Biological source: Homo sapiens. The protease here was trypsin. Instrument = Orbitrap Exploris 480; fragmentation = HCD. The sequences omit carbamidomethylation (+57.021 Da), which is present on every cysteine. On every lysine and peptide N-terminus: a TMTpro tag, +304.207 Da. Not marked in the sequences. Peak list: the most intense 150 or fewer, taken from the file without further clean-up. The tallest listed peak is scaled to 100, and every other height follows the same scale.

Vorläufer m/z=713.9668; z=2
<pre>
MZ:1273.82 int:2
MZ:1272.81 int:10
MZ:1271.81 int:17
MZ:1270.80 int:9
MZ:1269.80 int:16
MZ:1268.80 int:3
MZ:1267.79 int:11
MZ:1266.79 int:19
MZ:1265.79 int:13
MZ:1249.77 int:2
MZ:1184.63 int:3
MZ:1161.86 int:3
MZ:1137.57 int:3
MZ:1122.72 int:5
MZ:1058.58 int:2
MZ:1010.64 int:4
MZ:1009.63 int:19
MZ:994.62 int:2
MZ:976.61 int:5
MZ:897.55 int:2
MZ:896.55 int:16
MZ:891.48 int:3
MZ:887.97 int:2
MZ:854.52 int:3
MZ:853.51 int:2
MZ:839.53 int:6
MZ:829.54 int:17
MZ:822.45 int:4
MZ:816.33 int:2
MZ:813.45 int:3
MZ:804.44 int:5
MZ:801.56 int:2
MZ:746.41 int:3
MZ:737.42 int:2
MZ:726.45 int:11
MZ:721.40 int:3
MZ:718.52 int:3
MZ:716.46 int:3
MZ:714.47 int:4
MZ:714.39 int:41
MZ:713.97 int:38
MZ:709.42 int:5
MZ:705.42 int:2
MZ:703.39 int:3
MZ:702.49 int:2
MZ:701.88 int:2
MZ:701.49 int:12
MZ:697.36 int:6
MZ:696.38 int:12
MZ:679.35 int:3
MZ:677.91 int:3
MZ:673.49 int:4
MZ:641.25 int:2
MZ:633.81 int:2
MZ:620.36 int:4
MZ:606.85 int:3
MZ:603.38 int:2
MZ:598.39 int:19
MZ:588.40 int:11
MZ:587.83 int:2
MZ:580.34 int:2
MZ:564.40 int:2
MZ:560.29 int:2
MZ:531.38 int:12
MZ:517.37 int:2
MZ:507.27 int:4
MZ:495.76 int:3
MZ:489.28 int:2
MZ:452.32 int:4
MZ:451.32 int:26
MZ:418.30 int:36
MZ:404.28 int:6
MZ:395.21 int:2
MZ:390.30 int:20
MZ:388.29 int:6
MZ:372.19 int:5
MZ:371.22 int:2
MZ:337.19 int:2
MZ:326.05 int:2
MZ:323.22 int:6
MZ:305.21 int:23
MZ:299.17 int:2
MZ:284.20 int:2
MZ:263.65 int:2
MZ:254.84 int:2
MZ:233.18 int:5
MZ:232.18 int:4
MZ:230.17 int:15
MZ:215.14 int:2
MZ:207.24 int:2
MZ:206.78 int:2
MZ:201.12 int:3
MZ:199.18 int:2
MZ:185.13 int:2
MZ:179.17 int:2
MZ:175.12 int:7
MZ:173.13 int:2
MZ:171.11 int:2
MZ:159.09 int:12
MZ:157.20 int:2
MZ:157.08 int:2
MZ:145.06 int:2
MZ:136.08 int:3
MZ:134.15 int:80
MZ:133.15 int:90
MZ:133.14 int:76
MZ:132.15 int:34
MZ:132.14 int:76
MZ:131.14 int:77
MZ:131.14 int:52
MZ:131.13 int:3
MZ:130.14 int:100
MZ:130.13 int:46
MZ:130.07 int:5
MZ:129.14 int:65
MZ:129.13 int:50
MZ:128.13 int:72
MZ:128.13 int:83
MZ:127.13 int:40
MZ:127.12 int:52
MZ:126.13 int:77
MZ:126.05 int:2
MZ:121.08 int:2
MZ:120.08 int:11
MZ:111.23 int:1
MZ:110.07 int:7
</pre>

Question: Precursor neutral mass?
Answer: 1425.919 Da, found by subtracting 1.00728 from the m/z and multiplying the difference by 2.

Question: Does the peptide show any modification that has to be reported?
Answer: None.

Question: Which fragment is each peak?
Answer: y1 +K = 451.32, y2 +F = 598.39, y3 +Q = 726.45, y4 +L = 839.53, y5 +G = 896.55, y6 +L = 1009.63, b1 +I = 418.30, b2 +L = 531.38, b3 +G = 588.40, b4 +L = 701.49, b5 +Q = 829.54, b6 +F = 976.61, y3-NH3 = 709.42, a1 = 390.30, a4 = 673.49, a5 = 801.56, precursor^2 = 713.97, int LG = 171.11, int LGL = 284.20, int GLQ = 299.17, imm. F = 120.08, whole tag = 305.21, reporter ion = 126.13, reporter ion = 127.12, reporter ion = 127.13, reporter ion = 128.13, reporter ion = 128.13, reporter ion = 129.13, reporter ion = 129.14, reporter ion = 130.13, reporter ion = 130.14, reporter ion = 131.13, reporter ion = 131.14, reporter ion = 131.14, reporter ion = 132.14, reporter ion = 132.15, reporter ion = 133.14, reporter ion = 133.15, reporter ion = 134.15, imm. F iso1 = 121.08, y1 iso1 = 452.32, b4 iso1 = 702.49, precursor^2 iso1 = 714.47, y5 iso1 = 897.55, y6 iso1 = 1010.64

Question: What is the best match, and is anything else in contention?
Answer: ILGLQFK
Assignment confidence: near certain